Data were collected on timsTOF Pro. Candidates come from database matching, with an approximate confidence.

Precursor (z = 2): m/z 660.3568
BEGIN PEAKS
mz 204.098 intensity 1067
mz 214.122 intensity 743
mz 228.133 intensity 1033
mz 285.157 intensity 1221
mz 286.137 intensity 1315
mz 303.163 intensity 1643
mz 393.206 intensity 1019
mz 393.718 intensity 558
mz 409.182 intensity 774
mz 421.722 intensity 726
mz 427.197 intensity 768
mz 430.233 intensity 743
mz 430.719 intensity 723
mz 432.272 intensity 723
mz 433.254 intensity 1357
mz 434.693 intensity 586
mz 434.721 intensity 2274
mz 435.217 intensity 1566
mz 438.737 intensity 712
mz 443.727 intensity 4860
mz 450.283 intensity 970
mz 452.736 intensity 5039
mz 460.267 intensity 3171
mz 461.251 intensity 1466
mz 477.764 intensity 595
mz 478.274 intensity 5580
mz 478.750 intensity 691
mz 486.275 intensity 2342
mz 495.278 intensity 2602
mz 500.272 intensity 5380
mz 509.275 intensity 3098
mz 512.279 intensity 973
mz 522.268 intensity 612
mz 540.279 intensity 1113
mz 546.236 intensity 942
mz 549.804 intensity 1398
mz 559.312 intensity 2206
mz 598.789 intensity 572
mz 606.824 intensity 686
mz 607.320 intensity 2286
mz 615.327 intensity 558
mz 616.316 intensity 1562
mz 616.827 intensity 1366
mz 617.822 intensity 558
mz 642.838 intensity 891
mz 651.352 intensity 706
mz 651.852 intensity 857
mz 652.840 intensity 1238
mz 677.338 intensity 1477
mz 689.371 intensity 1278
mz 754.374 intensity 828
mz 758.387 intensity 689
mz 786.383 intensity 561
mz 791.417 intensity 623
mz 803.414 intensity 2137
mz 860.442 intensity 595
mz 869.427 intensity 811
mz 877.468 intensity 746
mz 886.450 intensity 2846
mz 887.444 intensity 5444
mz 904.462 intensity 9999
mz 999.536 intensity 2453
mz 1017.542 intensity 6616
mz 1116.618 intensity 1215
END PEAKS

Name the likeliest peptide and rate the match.
QVLHPNGGTIVNA
Probability correct: 99%

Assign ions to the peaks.
204.098: y2; 303.163: y3; 228.133: b2; 478.274: b4; 689.371: b6; 803.414: b8; 904.462: b9; 452.736: b9 2+; 1017.542: b10; 509.275: b10 2+; 1116.618: b11; 285.157: y3-H2O; 286.137: y3-NH3; 500.272: y5-NH3; 460.267: b4-H2O; 461.251: b4-NH3; 786.383: b8-NH3; 393.206: b8-H2O 2+; 886.450: b9-H2O; 887.444: b9-NH3; 443.727: b9-H2O 2+; 999.536: b10-H2O; 549.804: b11-H2O 2+; 606.824: b12-H2O 2+; 607.320: b12-NH3 2+; 450.283: a4; 651.352: parent-H2O 2+; 651.852: parent-NH3 2+; 540.279: int(PNGGTI)

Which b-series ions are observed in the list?
b2, b4, b6, b8, b9, b10 and b11.

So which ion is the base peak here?
The peak at m/z 904.462 belongs to b9, i.e. the first 9 residues (QVLHPNGGT), charge 1+.

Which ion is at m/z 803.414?
m/z 803.414 is labelled b8, which refers to the first 8 residues (QVLHPNGG), charge 1+.